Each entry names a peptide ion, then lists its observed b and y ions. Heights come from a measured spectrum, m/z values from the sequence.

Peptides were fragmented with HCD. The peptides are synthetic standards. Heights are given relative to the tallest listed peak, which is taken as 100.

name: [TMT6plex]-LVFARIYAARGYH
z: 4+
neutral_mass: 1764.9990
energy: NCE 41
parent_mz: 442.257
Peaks
156.077 100% (y1)
319.140 3% (y2)
337.672 2% (y6++)
343.254 47% (b1)
376.162 6% (y3)
408.768 20% (b5++)
442.323 23% (b2)
464.289 14% (b10+++)
465.310 6% (b6++)
483.296 4% (b11+++)
546.842 7% (b7++)
582.361 7% (b8++)
589.391 14% (b3)
603.300 2% (y5)
617.879 7% (b9++)
660.428 5% (b4)
662.849 6% (y11++)
674.337 8% (y6)
712.383 6% (y12++)
837.400 8% (y7)
950.484 4% (y8)

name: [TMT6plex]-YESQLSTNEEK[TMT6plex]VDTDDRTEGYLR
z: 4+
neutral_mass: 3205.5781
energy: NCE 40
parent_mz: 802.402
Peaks
175.119 73% (y1)
288.203 6% (y2)
393.234 17% (b1)
447.743 51% (y7++)
451.266 4% (y3)
505.257 100% (y8++)
508.288 34% (y4)
522.276 40% (b2)
609.308 26% (b3)
613.294 30% (y10++)
637.330 13% (y5)
720.342 10% (y12++)
737.367 59% (b4)
738.378 45% (y6)
850.451 22% (b5)
884.462 7% (b11++)
894.479 7% (y7)
933.996 5% (b12++)
937.483 10% (b6)
991.510 13% (b13++)
1009.506 7% (y8)
1011.496 6% (b22+++)
1038.531 4% (b7)
1099.547 10% (b15++)
1152.573 4% (b8)
1281.616 7% (b9)

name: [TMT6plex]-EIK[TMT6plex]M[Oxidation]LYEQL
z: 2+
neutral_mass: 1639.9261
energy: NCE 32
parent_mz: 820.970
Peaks
132.102 2% (y1)
260.160 15% (y2)
359.213 35% (b1)
389.203 5% (y3)
472.297 18% (b2)
488.799 15% (b4++)
545.341 36% (b5++)
552.266 2% (y4)
626.872 52% (b6++)
691.394 100% (b7++)
755.423 99% (b8++)
829.555 12% (b3)
976.590 2% (b4)
1089.674 5% (b5)
1169.644 5% (y7)
1252.738 4% (b6)
1282.728 4% (y8)
1381.780 6% (b7)

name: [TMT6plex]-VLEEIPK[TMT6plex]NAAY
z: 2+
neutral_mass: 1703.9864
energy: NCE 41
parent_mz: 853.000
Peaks
329.239 45% (b1)
442.323 23% (b2)
571.365 49% (b3)
634.405 5% (b7++)
691.426 13% (b8++)
700.408 100% (b4)
726.945 5% (b9++)
762.464 1% (b10++)
795.456 6% (y5)
813.492 30% (b5)
892.509 56% (y6)
1005.593 5% (y7)
1134.636 3% (y8)
1263.678 1% (y9)
1376.762 2% (y10)

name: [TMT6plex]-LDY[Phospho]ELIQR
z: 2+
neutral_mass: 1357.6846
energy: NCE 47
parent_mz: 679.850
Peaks
175.119 100% (y1)
303.178 31% (y2)
343.254 26% (b1)
416.262 16% (y3)
458.281 88% (b2)
529.346 26% (y4)
658.388 6% (y5)
701.311 37% (b3)
830.353 70% (b4)
901.418 11% (y6)
943.438 14% (b5)
1016.445 3% (y7)
1184.580 2% (b7)

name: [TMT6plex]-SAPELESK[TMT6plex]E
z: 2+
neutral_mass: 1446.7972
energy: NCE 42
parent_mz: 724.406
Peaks
317.202 100% (b1)
388.239 74% (b2)
485.292 4% (b3)
505.318 19% (y2)
530.790 1% (y7++)
592.350 47% (y3)
614.335 40% (b4)
650.879 4% (b8++)
721.393 20% (y4)
727.419 15% (b5)
834.477 19% (y5)
856.461 17% (b6)
943.493 4% (b7)
963.520 6% (y6)
1060.572 30% (y7)
1131.609 7% (y8)

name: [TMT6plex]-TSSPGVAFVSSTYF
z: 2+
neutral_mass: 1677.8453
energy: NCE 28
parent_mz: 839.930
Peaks
329.150 33% (y2)
430.197 4% (y3)
505.282 22% (b3)
659.356 8% (b5)
758.425 41% (b6)
829.462 100% (b7)
976.530 69% (b8)
1075.599 49% (b9)
1162.631 22% (b10)
1249.663 10% (b11)
1350.710 10% (b12)

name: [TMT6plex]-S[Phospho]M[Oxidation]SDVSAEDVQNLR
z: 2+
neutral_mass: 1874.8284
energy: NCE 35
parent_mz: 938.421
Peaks
175.119 44% (y1)
288.203 14% (y2)
397.169 26% (b1)
402.246 11% (y3)
530.305 12% (y4)
629.373 100% (y5)
744.400 19% (y6)
746.263 5% (b4)
845.331 4% (b5)
873.442 7% (y7)
944.480 12% (y8)
1031.512 19% (y9)
1130.580 30% (y10)
1245.607 11% (y11)
1332.639 8% (y12)

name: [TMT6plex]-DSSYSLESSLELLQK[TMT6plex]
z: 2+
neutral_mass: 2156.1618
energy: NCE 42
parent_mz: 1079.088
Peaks
345.197 91% (b1)
376.276 100% (y1)
432.229 46% (b2)
504.334 63% (y2)
519.261 65% (b3)
617.418 40% (y3)
682.325 57% (b4)
730.502 16% (y4)
769.357 75% (b5)
859.545 10% (y5)
882.441 34% (b6)
1011.483 36% (b7)
1059.661 2% (y7)
1098.515 17% (b8)
1146.693 3% (y8)
1185.547 13% (b9)
1275.736 3% (y9)
1298.631 6% (b10)
1427.674 13% (b11)
1540.758 3% (b12)

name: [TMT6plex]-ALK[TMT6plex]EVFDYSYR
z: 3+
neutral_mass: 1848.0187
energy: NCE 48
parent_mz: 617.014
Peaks
175.119 92% (y1)
301.207 61% (b1)
338.182 15% (y2)
386.278 19% (b3++)
414.291 25% (b2)
425.214 13% (y3)
450.800 58% (b4++)
500.334 24% (b5++)
573.868 8% (b6++)
588.278 100% (y4)
631.381 59% (b7++)
703.305 7% (y5)
850.373 6% (y6)
900.592 2% (b4)
949.441 9% (y7)
1078.484 5% (y8)

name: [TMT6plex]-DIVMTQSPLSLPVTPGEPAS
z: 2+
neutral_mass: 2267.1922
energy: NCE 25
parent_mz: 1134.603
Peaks
274.140 38% (y3)
403.182 1% (y4)
458.281 2% (b2)
557.257 100% (y6)
557.350 4% (b3)
658.304 44% (y7)
688.390 5% (b4)
789.438 4% (b5)
854.425 63% (y9)
917.496 9% (b6)
967.509 4% (y10)
1004.528 18% (b7)
1214.665 6% (b9)
1264.678 1% (y13)
1301.697 10% (b10)
1414.781 29% (b11)
1610.902 7% (b13)
1711.950 5% (b14)

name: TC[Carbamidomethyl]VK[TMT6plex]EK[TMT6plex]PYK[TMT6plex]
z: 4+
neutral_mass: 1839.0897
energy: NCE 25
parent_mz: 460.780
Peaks
262.086 19% (b2)
318.700 17% (y3++)
359.710 11% (b4++)
361.154 3% (b3)
376.276 14% (y1)
402.242 26% (b6+++)
424.231 8% (b5++)
434.593 1% (b7+++)
493.988 26% (y6+++)
497.328 12% (y4++)
527.011 45% (y7+++)
539.339 7% (y2)
561.850 14% (y5++)
580.355 8% (y8+++)
602.860 21% (b6++)
636.392 100% (y3)

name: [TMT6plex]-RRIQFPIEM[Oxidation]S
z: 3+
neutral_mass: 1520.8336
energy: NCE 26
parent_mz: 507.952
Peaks
106.050 5% (y1)
253.085 7% (y2)
382.128 1% (y3)
465.795 3% (b5++)
514.322 3% (b6++)
570.864 33% (b7++)
635.385 100% (b8++)
708.903 19% (b9++)

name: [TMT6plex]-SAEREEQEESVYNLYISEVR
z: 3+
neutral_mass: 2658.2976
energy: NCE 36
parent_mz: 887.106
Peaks
175.119 35% (y1)
274.187 48% (y2)
466.238 26% (b6++)
490.262 13% (y4)
517.282 9% (b3)
594.788 26% (b8++)
603.346 17% (y5)
659.310 26% (b9++)
702.826 48% (b10++)
752.360 57% (b11++)
766.409 39% (y6)
833.892 48% (b12++)
879.493 17% (y7)
890.913 100% (b13++)
931.468 22% (b6)
947.455 61% (b14++)
993.536 22% (y8)
1028.987 17% (b15++)
1072.019 9% (y17++)
1085.529 9% (b16++)
1129.045 4% (b17++)
1156.600 43% (y9)
1243.100 17% (b19++)
1255.668 4% (y10)
1342.700 22% (y11)
1471.743 9% (y12)